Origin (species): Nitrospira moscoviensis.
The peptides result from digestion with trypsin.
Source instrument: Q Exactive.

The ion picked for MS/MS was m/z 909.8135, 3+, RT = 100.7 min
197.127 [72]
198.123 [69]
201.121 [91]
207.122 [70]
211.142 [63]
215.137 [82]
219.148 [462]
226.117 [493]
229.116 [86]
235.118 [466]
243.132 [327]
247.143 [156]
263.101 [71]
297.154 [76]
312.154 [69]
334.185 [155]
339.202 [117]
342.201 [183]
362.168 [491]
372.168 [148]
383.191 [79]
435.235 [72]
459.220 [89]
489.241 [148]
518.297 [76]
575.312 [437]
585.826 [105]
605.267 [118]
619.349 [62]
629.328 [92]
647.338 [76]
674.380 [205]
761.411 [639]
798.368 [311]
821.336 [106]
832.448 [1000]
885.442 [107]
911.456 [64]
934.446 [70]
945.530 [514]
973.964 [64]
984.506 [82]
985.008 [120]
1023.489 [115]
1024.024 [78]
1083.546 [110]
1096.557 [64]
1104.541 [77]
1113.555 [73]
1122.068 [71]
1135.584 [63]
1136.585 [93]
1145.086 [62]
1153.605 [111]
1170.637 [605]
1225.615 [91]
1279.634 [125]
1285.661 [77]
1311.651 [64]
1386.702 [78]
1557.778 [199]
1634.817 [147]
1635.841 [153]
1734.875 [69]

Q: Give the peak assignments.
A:
| m/z | ion |
|---|---|
| 518.30 | y4 |
| 575.31 | y5 +G |
| 674.38 | y6 +V |
| 761.41 | y7 +S |
| 832.45 | y8 +A |
| 945.53 | y9 +I |
| 1170.64 | y11 +PQ |
| 585.83 | y11^2+ |
| 1285.66 | y12 +D |
| 1386.70 | y13 +T |
| 1634.82 | y15 +TF |
| 984.51 | y18^2+ +PHV |
| 247.14 | b2 +VF |
| 362.17 | b3 +D |
| 647.34 | b6 +LTA |
| 1557.78 | b14 |
| 1153.61 | y11-NH3 |
| 629.33 | b6-H2O |
| 1096.56 | b21-H2O^2+ |
| 219.15 | a2 |
| 197.13 | int. LT-H2O |
| 198.12 | int. PQ-CO |
| 201.12 | int. VT |
| 207.12 | int. PH-CO |
| 211.14 | int. LP |
| 215.14 | int. LT |
| 226.12 | int. PQ |
| 229.12 | int. DL |
| 235.12 | int. PH |
| 263.10 | int. FD |
| 334.19 | int. PHV |
| 339.20 | int. PQI |
| 435.24 | int. PHVT |
| 985.01 | y18^2+ M+1 |

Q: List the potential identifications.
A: VFDLTALPHVTFTDPQIASVGLTER (prob. 99%)

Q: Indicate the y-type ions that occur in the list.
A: y4, y5, y6, y7, y8, y9, y11, y12, y13, y15 and y18.